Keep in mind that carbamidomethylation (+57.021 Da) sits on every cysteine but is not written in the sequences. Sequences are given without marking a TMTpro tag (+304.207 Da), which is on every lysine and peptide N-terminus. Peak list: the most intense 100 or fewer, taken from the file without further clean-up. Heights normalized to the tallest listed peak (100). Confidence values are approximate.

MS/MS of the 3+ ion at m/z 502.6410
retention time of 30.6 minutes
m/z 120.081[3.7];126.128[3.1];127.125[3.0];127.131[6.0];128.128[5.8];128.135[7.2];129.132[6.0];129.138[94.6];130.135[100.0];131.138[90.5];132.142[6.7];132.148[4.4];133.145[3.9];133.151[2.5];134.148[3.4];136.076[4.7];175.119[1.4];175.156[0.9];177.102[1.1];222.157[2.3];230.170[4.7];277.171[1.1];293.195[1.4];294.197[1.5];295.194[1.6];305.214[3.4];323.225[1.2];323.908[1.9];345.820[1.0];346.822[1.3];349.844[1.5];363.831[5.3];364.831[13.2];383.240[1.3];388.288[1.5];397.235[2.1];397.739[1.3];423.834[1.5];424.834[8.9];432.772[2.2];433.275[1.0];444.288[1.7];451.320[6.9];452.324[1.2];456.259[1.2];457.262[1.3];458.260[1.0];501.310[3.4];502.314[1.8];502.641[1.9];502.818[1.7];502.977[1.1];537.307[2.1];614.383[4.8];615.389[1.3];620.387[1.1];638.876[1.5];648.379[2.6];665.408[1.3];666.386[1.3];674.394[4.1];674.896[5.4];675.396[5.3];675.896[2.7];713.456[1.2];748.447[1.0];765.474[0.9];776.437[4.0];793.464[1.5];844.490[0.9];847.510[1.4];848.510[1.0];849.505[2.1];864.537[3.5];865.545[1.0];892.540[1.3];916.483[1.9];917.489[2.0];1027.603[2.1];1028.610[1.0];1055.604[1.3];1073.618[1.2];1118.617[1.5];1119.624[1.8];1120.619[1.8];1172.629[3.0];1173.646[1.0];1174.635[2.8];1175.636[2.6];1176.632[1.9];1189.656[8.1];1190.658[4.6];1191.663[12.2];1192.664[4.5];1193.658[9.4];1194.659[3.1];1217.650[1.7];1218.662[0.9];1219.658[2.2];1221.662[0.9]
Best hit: RGFQVYK (prob. 0.95)
Mods: only the fixed ones | Theoretical neutral mass: 1504.9011 Da | Precursor error: +0.0 ppm | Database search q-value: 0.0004 | Neutral mass: 1504.901 Da | Residues whose order the peaks leave open: R1-F3
Annotation:
Imm-F: 120.08
tag reporter: 126.13
tag reporter: 127.13
tag reporter: 127.13
tag reporter: 128.13
tag reporter: 128.14
tag reporter: 129.13
tag reporter: 129.14
tag reporter: 130.14
tag reporter: 131.14
tag reporter: 132.14
tag reporter: 132.15
tag reporter: 133.15
tag reporter: 133.15
tag reporter: 134.15
Imm-Y: 136.08
cleaved tag: 305.21
b_4(2+): 397.24
b_4(2+) iso1: 397.74
y_1: 451.32
y_1 iso1: 452.32
precursor(3+): 502.64
precursor(3+) iso1: 502.98
y_2: 614.38
y_2 iso1: 615.39
b_3-NH3: 648.38
b_3: 665.41
y_3: 713.46
a_4: 765.47
b_4-NH3: 776.44
b_4: 793.46
a_5: 864.54
a_5 iso1: 865.55
b_5: 892.54
a_6: 1027.60
a_6 iso1: 1028.61
b_6: 1055.60

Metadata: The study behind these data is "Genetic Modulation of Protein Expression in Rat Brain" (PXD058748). Organism of origin: Rattus norvegicus. Recorded for this sample: material: whole brain. Digestion protease: trypsin. Acquisition: HCD on Orbitrap Fusion.